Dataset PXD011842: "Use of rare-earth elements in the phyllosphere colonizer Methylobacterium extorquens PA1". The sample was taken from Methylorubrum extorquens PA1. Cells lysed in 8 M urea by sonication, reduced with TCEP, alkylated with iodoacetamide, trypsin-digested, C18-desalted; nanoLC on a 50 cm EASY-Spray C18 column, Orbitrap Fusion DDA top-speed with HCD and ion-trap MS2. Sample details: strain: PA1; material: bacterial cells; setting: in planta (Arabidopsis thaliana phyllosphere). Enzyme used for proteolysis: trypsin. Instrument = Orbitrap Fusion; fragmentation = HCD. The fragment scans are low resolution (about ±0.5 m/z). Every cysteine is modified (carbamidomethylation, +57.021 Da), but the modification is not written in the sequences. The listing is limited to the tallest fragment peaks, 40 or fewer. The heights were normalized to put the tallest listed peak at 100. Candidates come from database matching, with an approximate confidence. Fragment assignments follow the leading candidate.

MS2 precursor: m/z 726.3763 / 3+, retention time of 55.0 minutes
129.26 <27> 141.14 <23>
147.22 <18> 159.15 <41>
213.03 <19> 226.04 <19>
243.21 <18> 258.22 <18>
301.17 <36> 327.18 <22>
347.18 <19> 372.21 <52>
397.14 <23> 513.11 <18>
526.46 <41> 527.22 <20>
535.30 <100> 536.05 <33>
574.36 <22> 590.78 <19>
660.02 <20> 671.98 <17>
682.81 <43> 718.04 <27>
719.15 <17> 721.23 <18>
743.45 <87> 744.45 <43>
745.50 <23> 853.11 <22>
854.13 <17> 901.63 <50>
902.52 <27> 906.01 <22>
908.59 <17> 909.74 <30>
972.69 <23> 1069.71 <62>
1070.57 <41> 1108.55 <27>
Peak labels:
* 147.22 = y1
* 347.18 = y3
* 743.45 = y7
* 901.63 = y9
* 972.69 = y10
* 1069.71 = y11
* 721.23 = y14(2+)
* 159.15 = b2
* 258.22 = b3
* 372.21 = b4
* 535.30 = b5
* 1108.55 = b10
* 718.04 = b14(2+)
* 243.21 = y2-17
* 526.46 = y11-18(2+)
* 141.14 = b2-18
* 744.45 = y7+i
* 902.52 = y9+i
* 1070.57 = y11+i
Best match: SAVNYTTENQPAGTPTVVSIK
Confidence: firm
Mods: none | Formula: C94H153N25O34 | Theoretical neutral mass: 2176.1012 Da | Mass error: +2.7 ppm | Bonds covered: 11 of 20 | Taxon: Methylorubrum extorquens